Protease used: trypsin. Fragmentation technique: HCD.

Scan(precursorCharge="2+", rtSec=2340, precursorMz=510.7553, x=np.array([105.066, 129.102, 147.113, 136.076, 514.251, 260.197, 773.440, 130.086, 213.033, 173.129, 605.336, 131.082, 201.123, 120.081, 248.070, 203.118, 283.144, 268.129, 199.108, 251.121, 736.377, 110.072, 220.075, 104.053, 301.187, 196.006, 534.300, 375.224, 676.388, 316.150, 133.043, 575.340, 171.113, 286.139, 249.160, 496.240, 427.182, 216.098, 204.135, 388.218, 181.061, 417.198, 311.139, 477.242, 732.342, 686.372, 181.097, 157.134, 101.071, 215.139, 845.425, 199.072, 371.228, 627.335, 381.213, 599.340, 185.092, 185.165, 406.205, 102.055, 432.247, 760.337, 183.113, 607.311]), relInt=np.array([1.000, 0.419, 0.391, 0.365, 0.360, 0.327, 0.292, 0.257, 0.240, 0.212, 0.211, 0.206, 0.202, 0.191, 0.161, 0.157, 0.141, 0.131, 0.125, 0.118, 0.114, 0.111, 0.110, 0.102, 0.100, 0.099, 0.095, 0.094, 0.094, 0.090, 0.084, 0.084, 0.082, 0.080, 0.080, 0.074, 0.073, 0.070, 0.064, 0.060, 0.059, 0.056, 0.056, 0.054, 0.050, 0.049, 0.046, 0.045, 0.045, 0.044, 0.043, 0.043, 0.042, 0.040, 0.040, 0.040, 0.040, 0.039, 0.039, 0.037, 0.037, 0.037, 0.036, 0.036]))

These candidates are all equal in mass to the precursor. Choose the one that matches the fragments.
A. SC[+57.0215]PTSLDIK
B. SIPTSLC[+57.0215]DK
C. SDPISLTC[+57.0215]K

Choose A, SC[+57.0215]PTSLDIK.

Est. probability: 99%
Annotation: 129.102 (y(1)-18), 130.086 (y(1)-17), 133.043 (imm(C(cam))), 147.113 (y(1)), 220.075 (a(2)), 248.070 (b(2)), 260.197 (y(2)), 268.129 (PTS-18 internal), 286.139 (PTS internal), 316.150 (SLD internal), 375.224 (y(3)), 417.198 (TSLD internal), 514.251 (PTSLD internal), 575.340 (y(5)), 627.335 (PTSLDI internal), 676.388 (y(6)), 773.440 (y(7))